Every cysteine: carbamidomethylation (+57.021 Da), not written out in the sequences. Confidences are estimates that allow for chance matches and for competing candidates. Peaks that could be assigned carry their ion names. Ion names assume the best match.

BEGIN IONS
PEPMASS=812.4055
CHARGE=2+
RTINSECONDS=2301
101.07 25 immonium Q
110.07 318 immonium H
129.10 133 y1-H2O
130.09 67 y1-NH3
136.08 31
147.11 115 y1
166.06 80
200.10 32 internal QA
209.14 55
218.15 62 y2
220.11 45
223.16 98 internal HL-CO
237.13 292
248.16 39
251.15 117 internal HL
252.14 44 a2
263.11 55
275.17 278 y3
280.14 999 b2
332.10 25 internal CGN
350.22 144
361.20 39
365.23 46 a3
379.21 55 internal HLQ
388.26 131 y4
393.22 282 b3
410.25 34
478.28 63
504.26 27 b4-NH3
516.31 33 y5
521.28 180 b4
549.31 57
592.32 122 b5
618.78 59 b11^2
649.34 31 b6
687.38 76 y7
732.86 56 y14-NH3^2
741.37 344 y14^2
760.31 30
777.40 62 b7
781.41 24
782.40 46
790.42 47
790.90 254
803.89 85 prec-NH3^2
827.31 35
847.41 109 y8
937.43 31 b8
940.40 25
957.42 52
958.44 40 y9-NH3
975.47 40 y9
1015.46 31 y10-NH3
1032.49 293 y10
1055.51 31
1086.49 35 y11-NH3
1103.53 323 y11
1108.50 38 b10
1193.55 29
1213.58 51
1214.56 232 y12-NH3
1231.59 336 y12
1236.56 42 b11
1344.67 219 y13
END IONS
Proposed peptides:
1. [Carbamyl]-VHLQAGQCGNQIGAK	low
2. [Carbamyl]-VHIQAGQCGNQIGAK	low

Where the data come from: Material from Homo sapiens was analysed. Sample conditions: material: bladder tissue; method: LC-MS/MS, Q Exactive HF. The peptide ions were fragmented by HCD.